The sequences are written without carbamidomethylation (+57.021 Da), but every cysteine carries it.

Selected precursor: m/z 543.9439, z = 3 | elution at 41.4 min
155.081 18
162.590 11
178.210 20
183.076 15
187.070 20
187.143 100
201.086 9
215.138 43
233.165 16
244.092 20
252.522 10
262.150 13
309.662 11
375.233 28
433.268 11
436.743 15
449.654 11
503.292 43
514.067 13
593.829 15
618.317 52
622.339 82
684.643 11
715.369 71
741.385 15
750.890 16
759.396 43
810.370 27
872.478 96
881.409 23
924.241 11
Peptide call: EAGEGLRDALDQISR
Confidence: almost certain, 99%
Formula: C66H112N22O26; Bond coverage: 8 of 14; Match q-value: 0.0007; Protein match: Transmembrane protein (MSMEI_3598, I7GA82); Protein's organism: Mycolicibacterium smegmatis; Neutral mass: 1628.810 Da; Order not shown by the fragments: G3-E4, L6-L10, S14-R15
Interpreted peaks: 622.339 y11++ | 715.369 y13++ | 618.317 y5 | 503.292 y4 | 375.233 y3 | 810.370 b8-H2O | 881.409 b9-H2O | 187.070 internal GE | 244.092 internal DQ | 750.890 y14++ | 593.829 y10++ | 183.076 b2-H2O | 262.150 y2 | 309.662 y5++ | 201.086 b2

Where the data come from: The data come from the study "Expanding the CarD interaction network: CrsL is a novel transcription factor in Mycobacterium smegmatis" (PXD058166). The sample derives from Mycolicibacterium smegmatis. Recorded for this sample: material: cells; genotype: wild type (untagged); time: exponential phase (6 h); medium: Middlebrook 7H9 with 0.2% glycerol and 0.05% Tween 80; extract: anti-FLAG immunoprecipitation eluate. The protease here was trypsin. Spectra were acquired by HCD fragmentation; the instrument was Orbitrap Fusion Lumos.